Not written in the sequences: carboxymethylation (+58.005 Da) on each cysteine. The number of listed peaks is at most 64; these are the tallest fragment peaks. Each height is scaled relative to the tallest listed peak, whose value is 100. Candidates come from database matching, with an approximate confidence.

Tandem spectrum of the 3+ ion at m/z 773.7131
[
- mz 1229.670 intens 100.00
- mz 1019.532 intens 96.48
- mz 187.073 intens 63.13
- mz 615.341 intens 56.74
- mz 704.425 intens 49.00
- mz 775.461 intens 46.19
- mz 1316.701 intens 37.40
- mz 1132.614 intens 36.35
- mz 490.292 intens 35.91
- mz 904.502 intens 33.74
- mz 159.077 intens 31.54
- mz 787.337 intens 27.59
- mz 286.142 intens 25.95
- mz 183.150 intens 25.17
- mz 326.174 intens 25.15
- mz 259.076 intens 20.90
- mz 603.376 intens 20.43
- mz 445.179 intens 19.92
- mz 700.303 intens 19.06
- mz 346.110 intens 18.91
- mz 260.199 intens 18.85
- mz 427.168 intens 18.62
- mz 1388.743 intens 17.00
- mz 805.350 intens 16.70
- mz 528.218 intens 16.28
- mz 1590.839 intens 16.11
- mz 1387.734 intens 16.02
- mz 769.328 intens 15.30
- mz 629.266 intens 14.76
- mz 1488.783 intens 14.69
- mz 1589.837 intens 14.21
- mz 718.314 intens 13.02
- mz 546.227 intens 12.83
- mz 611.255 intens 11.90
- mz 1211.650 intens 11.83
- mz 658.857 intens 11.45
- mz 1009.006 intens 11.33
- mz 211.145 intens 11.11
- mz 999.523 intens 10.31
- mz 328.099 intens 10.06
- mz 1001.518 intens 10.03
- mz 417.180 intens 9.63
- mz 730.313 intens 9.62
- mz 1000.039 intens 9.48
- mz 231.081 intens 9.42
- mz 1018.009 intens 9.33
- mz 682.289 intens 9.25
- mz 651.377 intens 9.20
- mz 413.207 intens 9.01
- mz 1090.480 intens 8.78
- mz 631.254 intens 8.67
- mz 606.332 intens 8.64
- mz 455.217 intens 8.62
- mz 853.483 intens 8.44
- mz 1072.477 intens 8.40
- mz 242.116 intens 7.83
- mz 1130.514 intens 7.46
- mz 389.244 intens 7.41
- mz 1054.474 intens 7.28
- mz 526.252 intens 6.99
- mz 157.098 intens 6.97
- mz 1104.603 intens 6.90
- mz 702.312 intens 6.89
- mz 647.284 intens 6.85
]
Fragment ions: 260.199 = y2, 389.244 = y3, 490.292 = y4, 603.376 = y5, 704.425 = y6, 775.461 = y7, 904.502 = y8, 1019.532 = y9, 1132.614 = y10, 1229.670 = y11, 615.341 = y11++, 1316.701 = y12, 658.857 = y12++, 1387.734 = y13, 1488.783 = y14, 1589.837 = y15, 187.073 = b2, 286.142 = b3, 730.313 = b7, 1090.480 = b11, 1001.518 = y9-H2O, 1211.650 = y11-H2O, 606.332 = y11-H2O++, 1009.006 = y19-NH3++, 1072.477 = b11-H2O, 159.077 = a2, 183.150 = int PL-CO, 211.145 = int PL, 231.081 = int PC-CO, 259.076 = int PC, 326.174 = int EVP, 328.099 = int PCS-H2O, 346.110 = int PCS, 413.207 = int SPLD, 445.179 = int VPCS, 455.217 = int PLDE, 526.252 = int PLDEA, 546.227 = int PCSVT, 1388.743 = y13 M+1, 1590.839 = y15 M+1
Assignment: GEVPCSVTTASPLDEATLTELK
P(correct): 99%
Modifications: only the fixed ones
Error: -1.1 ppm
Bonds covered: 16 of 21
Observed mass: 2318.117 Da
Residues whose order the peaks leave open: G1-E2, P4-V7, L21-K22

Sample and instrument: Species: Sus scrofa. Experimental condition: material: vocal fold; treatment: decellularized. For digestion, trypsin was used. The instrument used was Orbitrap Fusion.